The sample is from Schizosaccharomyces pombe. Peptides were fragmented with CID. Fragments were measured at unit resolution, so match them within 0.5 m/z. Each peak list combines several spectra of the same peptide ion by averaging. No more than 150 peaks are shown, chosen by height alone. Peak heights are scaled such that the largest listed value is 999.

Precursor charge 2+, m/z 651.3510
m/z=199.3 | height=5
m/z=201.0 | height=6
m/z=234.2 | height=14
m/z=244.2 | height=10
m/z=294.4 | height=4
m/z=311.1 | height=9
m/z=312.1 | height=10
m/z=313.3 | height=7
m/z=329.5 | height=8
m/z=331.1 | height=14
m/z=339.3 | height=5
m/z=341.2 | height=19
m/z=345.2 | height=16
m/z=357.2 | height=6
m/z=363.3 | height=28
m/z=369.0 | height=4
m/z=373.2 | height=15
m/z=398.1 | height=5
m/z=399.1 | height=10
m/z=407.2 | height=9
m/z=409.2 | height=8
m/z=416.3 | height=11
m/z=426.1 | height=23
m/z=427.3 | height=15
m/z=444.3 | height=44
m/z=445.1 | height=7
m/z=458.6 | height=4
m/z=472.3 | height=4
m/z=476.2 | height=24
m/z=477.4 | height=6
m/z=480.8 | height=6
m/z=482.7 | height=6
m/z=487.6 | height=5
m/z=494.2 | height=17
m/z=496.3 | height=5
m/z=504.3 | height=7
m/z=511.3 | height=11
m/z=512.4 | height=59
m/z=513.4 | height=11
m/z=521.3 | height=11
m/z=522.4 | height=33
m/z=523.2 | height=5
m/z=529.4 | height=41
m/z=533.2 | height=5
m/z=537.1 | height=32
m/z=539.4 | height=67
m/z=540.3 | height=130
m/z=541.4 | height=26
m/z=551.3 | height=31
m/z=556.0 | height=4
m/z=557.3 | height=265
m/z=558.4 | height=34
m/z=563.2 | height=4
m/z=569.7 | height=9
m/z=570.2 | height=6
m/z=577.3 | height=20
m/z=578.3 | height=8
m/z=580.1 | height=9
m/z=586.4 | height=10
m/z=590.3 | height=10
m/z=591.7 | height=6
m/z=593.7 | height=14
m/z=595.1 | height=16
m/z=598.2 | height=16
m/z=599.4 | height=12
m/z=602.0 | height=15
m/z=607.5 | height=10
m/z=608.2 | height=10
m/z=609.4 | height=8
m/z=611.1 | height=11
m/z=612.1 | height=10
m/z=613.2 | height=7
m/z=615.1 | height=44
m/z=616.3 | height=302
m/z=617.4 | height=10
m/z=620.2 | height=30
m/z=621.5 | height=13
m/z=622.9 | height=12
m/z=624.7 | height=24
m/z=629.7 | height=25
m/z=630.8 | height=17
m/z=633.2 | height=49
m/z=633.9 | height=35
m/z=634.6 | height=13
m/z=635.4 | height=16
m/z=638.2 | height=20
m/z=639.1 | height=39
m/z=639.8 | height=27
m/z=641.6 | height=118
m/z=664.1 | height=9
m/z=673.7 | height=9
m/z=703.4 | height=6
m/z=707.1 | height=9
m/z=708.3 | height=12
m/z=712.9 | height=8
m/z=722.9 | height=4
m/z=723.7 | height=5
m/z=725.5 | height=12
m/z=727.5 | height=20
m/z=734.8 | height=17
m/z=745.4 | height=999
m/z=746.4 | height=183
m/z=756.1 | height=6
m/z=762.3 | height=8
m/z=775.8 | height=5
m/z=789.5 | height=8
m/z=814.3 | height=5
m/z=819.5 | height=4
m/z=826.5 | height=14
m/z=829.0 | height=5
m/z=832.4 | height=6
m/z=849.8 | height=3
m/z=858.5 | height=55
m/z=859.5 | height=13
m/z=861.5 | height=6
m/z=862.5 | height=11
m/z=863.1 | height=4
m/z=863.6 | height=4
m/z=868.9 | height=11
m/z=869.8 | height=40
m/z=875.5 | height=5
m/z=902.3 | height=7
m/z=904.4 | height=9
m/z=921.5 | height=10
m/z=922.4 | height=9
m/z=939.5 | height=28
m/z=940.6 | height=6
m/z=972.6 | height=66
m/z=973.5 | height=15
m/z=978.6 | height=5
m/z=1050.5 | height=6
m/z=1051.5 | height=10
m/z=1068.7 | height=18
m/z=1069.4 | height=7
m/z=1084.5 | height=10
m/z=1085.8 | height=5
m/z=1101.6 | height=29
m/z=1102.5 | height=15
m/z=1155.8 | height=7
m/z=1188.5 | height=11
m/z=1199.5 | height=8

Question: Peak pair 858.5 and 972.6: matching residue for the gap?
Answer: Delta = 114.1; match: asparagine (N) (residue mass 114.0).

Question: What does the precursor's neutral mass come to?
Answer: That works out to 1300.687 Da: (m/z − 1.00728) × 2.

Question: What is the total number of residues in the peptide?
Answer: The peptide has 12 residues.

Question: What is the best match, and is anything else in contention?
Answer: LSENIPATIESK (99%)

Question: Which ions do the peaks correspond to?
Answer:
y3 363.3
y4 476.2
y5 577.3
y7 745.4
y8 858.5
y9 972.6
y10 1101.6
y10^2+ 551.3
b4 444.3
b5 557.3
b9 939.5
y7-18 727.5
b4-18 426.1
b5-18 539.4
b5-17 540.3
a5 529.4
b4 M+1 445.1
y4 M+1 477.4
b5-17 M+1 541.4
b5 M+1 558.4
y5 M+1 578.3
y7 M+1 746.4
y8 M+1 859.5
b9 M+1 940.6
y9 M+1 973.5
y10 M+1 1102.5